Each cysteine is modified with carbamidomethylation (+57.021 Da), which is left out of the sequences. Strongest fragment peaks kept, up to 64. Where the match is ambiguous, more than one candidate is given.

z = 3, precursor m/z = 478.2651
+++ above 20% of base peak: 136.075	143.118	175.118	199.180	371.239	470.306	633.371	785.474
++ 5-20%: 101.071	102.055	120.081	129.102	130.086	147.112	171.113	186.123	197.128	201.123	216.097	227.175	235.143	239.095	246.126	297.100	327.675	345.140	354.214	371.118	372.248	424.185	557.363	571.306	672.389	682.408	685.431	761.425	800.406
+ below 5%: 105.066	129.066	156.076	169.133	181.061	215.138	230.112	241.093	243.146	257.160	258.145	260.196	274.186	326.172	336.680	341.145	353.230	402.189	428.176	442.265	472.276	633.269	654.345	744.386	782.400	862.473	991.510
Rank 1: ILSQETQYVPVR (confidence 99%)
PTMs: none; Formula: C64H105N17O20; Monoisotopic mass: 1431.7722 Da; Error: +0.9 ppm; Intensity explained: 64%; Taxon: Marchantia polymorpha; Observed mass: 1431.773 Da
Marked peaks: {"101.071": "Imm-Q", "102.055": "Imm-E", "136.075": "Imm-Y", "169.133": "internal VP-28", "175.118": "y1", "186.123": "y3^2", "197.128": "internal VP", "199.180": "a2", "201.123": "internal LS", "216.097": "internal SQ", "227.175": "b2", "230.112": "internal TQ", "257.160": "y2-17", "274.186": "y2", "345.140": "internal SQE", "353.230": "y3-18", "354.214": "y3-17", "371.239": "y3", "442.265": "b4", "470.306": "y4", "571.306": "b5", "633.371": "y5", "654.345": "b6-18", "761.425": "y6", "782.400": "b7-18", "800.406": "b7", "862.473": "y7", "991.510": "y8"}

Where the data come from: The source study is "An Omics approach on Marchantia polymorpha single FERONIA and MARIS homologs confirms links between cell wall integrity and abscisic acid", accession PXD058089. Biological source: Marchantia polymorpha. Experimental condition: run type: fraction series; material: thallus with rhizoids; pooled conditions: Tak-1, Tak-2, Mpfer-1, Mpmri-1; extract: strong cation exchange fractionation; fraction: SCX fraction 5. Proteolysis was carried out with trypsin. Measured on Q Exactive Plus (HCD).